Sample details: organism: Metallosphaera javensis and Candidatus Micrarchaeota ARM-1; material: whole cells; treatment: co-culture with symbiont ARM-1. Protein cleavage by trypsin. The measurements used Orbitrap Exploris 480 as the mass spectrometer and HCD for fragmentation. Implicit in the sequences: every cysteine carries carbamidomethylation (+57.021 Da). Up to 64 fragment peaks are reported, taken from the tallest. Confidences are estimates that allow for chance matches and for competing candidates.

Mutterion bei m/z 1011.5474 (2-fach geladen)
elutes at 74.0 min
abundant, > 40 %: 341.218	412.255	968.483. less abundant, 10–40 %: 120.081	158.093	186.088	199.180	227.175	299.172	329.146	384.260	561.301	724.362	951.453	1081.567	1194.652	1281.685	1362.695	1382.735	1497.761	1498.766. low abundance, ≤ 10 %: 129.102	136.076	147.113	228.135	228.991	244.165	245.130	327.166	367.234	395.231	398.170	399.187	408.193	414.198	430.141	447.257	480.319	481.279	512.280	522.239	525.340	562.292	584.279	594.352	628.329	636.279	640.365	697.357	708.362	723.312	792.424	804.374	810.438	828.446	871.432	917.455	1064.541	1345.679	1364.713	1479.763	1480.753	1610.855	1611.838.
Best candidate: LINAIDTSILPFYNNSVK
Reliability: 99%
Competing matches: none
Molecular formula: C93H148N22O28
Error: -1.5 ppm
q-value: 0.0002
Interpreted peaks:
imm(F) 120.081
y(1)-H2O 129.102
imm(Y) 136.076
y(1) 147.113
NA-CO internal 158.093
NA internal 186.088
a(2) 199.180
b(2) 227.175
IN internal 228.135
PF internal 245.130
INA internal 299.172
b(3) 341.218
a(4) 384.260
b(4)-NH3 395.231
PFY internal 408.193
b(4) 412.255
NAID internal 414.198
y(4) 447.257
PFYN internal 522.239
b(5) 525.340
y(5) 561.301
PFYNN internal 636.279
b(6) 640.365
PFYNNS internal 723.312
y(6) 724.362
b(8)-H2O 810.438
b(8) 828.446
y(7) 871.432
y(8)-NH3 951.453
y(8) 968.483
y(9)-NH3 1064.541
y(9) 1081.567
y(10) 1194.652
y(11) 1281.685
y(12)-H2O 1364.713
y(12) 1382.735
y(13) 1497.761
y(13) isotope 1498.766
y(14) 1610.855